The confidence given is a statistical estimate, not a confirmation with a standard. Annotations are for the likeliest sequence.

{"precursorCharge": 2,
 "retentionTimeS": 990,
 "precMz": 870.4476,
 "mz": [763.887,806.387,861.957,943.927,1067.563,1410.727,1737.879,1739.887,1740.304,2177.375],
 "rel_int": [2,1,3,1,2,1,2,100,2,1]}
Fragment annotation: precursor-17^2 at 861.957, y9 at 1067.563, y12 at 1410.727, precursor at 1739.887
Match: ITDTEISEFDVKKSK
Est. probability: 60%
Neutral mass: 1738.881 Da

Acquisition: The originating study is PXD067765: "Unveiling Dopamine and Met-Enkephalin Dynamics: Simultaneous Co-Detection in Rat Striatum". Organism of origin: Rattus norvegicus. The sample: material: striatal slice releasate; extract: C18 microbead capture. No protease was used to prepare these peptides. Run on timsTOF Pro 2.